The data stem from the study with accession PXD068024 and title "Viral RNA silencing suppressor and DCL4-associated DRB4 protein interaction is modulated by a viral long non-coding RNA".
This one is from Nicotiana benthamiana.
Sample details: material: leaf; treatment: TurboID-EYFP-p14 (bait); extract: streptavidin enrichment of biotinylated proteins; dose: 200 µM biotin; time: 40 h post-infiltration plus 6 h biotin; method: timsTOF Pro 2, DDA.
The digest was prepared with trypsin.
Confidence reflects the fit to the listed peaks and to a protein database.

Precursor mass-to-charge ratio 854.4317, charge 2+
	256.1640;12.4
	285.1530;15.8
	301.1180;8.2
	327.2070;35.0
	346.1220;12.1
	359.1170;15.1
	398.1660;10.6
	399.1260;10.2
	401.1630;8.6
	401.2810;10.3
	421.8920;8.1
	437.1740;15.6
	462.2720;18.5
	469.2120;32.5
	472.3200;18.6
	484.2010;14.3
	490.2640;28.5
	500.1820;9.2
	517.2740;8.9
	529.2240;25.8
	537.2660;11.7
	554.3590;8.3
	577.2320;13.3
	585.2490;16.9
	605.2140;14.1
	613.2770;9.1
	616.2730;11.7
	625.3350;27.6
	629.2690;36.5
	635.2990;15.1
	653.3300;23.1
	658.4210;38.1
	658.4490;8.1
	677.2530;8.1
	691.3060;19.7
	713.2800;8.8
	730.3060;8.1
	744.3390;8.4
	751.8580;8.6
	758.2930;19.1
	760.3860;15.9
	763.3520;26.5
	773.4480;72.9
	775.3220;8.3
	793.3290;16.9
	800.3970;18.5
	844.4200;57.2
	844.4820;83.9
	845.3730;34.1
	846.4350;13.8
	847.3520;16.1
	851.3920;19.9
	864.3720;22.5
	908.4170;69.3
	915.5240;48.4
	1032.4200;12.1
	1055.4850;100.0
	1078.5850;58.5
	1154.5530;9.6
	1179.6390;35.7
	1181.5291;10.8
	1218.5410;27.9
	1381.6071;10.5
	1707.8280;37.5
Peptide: GLNDETYAADSVALIR (confidence 99%)
Modified residues: none
Formula: C73H118N20O27
Precursor mass error: +0.8 ppm
Intensity explained: 38%
Neutral mass: 1706.849 Da
Peaks accounted for: y8 844.4820, y7 773.4480, y10 1078.5850, y9 915.5240, y6 658.4210, y11 1179.6390, b12-H2O 1218.5410, b5 529.2240, b8 864.3720, y4 472.3200, b7 793.3290, b8-NH3 847.3520, b3 285.1530, internal NDE 359.1170, internal DET 346.1220, b10-H2O 1032.4200, y3 401.2810, y5-NH3 554.3590, b7-H2O 775.3220
Looks chimeric with: ALAAYYFGSEEAM[Oxidation]IR, 2+, precursor 854.41. Ions: b3 256.1640, b5 490.2640, b6 653.3300, b7 800.3970, y7 851.3920, y11 1381.6071